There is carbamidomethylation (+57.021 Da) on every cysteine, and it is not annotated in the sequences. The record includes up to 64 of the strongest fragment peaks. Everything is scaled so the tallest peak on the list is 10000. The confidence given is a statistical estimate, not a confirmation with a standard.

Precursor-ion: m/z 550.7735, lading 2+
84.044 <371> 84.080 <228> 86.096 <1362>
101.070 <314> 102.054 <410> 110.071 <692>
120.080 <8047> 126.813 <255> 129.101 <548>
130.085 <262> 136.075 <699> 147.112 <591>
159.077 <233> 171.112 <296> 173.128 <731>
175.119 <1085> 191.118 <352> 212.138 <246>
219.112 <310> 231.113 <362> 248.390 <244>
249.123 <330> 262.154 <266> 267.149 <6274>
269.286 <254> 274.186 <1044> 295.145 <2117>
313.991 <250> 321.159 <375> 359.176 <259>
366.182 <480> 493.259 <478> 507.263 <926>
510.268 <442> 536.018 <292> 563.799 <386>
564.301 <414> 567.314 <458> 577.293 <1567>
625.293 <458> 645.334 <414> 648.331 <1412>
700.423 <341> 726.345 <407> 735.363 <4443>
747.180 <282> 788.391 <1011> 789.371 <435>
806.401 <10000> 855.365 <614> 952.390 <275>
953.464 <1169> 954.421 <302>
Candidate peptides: {"FFASASSEVR": "99%"}
Chemical formula: C49H73N13O16 | Calculated monoisotopic mass: 1099.5298 Da | Bond coverage: 7 of 9 | Protein match: Myosin-B/C (O00936) | Order taken from the database: S6-E8
Fragment ions:
84.044 <371> [imm. E-H2O] 84.080 <228> [n/a] 86.096 <1362> [n/a]
101.070 <314> [n/a] 102.054 <410> [imm. E] 110.071 <692> [n/a]
120.080 <8047> [imm. F] 126.813 <255> [n/a] 129.101 <548> [n/a]
130.085 <262> [n/a] 136.075 <699> [n/a] 147.112 <591> [n/a]
159.077 <233> [internal AS] 171.112 <296> [n/a] 173.128 <731> [n/a]
175.119 <1085> [y1] 191.118 <352> [internal FA-CO] 212.138 <246> [n/a]
219.112 <310> [internal FA] 231.113 <362> [n/a] 248.390 <244> [n/a]
249.123 <330> [n/a] 262.154 <266> [n/a] 267.149 <6274> [a2]
269.286 <254> [n/a] 274.186 <1044> [y2] 295.145 <2117> [b2]
313.991 <250> [n/a] 321.159 <375> [n/a] 359.176 <259> [y7-H2O++]
366.182 <480> [b3] 493.259 <478> [n/a] 507.263 <926> [n/a]
510.268 <442> [n/a] 536.018 <292> [n/a] 563.799 <386> [n/a]
564.301 <414> [n/a] 567.314 <458> [n/a] 577.293 <1567> [y5]
625.293 <458> [n/a] 645.334 <414> [n/a] 648.331 <1412> [y6]
700.423 <341> [n/a] 726.345 <407> [n/a] 735.363 <4443> [y7]
747.180 <282> [n/a] 788.391 <1011> [y8-H2O] 789.371 <435> [y8-NH3]
806.401 <10000> [y8] 855.365 <614> [n/a] 952.390 <275> [n/a]
953.464 <1169> [y9] 954.421 <302> [n/a]

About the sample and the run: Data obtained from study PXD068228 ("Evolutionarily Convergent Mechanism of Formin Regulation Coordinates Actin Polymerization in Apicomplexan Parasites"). The sample was prepared from Toxoplasma gondii ME49. The sample: strain: ME49; extract: in-gel tryptic digest. Digestion of the proteins employed trypsin. The mass spectrometer used for acquisition was Orbitrap Eclipse.